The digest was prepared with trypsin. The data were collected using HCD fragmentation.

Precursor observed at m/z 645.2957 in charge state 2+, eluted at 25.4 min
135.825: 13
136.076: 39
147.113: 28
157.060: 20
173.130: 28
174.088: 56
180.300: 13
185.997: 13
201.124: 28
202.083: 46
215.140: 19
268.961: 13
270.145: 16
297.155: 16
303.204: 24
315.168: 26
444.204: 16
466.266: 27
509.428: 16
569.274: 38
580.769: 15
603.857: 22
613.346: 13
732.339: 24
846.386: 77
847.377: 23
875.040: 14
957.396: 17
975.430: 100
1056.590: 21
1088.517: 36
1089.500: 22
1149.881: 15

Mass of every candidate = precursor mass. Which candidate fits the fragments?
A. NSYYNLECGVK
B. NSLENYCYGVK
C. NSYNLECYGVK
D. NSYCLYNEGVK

Choice B (NSLENYCYGVK). Matched b and y fragment ions: 4 for A, 11 for B, 6 for C and 4 for D.

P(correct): 0.99
Peak assignments:
  147.11 y1
  303.20 y3
  466.27 y4
  569.27 y5
  732.34 y6
  846.39 y7
  975.43 y8
  1088.52 y9
  202.08 b2
  315.17 b3
  444.20 b4
  297.16 b3-H2O
  174.09 a2
  173.13 int(SL-CO)
  201.12 int(SL)
  136.08 Imm-Y